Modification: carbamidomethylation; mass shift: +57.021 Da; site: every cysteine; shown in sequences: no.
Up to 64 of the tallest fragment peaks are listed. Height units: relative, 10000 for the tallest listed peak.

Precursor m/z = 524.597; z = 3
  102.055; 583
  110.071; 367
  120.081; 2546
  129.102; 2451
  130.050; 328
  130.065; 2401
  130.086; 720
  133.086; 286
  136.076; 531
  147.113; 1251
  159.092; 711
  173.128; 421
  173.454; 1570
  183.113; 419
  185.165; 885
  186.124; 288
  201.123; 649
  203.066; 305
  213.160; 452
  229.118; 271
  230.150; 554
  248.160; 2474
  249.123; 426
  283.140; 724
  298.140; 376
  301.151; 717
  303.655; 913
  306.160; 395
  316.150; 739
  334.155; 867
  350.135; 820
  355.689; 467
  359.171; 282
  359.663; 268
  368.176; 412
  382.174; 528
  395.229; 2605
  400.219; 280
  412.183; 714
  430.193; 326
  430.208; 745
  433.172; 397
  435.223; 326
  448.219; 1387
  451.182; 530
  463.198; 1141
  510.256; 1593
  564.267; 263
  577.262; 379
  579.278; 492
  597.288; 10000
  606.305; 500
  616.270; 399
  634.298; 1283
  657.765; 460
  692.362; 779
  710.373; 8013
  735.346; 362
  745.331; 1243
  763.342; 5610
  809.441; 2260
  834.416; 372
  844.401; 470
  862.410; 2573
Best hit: DGKFWEVLSDFTK
ID confidence: secure
Molecular formula: C74H106N16O22
Theoretical neutral mass: 1570.7668 Da
Intensity explained: 85%
Bond coverage: 10 of 12
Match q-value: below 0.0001
Source protein: ABC transporter substrate-binding protein (SMUL_2517, A0AA86AQ68)
Protein's organism: Sulfurospirillum multivorans
Observed mass: 1570.769 Da
Order not shown by the fragments: D1-K3
Explained peaks: y1 +K 147.113, y2 +T 248.160, y3 +F 395.229, y4 +D 510.256, y5 +S 597.288, y6 +L 710.373, y6(2+) 355.689, y7 +V 809.441, b3 +DGK 301.151, b4 +F 448.219, b5 +W 634.298, b6 +E 763.342, b6(2+) 382.174, b7 +V 862.410, y1-18 129.102, y1-17 130.086, y2-18 230.150, y5-18 579.278, y6-18 692.362, b3-18 283.140, b4-18 430.208, b6-18 745.331, b7-18 844.401, a5 606.305, a6 735.346, a7 834.416, internal-LS-28 173.128, internal-LS-18 183.113, internal-VL-28 185.165, internal-GK 186.124, internal-LS 201.123, internal-SD 203.066, internal-VL 213.160, internal-EV 229.118, internal-FT 249.123, internal-LSD-18 298.140, internal-FW-28 306.160, internal-LSD 316.150, internal-FW 334.155, internal-SDF 350.135, internal-SDFT 451.182, internal-FWE 463.198, Imm-E 102.055, Imm-F 120.081, Imm-W 159.092

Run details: Species listed for the study: Sulfurospirillum multivorans and Sulfurospirillum cavolei NBRC 109482. Conditions of this sample: material: cells; extract: crude extract, short SDS gel cleanup. Enzymatic digestion was performed using trypsin. These are HCD spectra acquired on Orbitrap Fusion.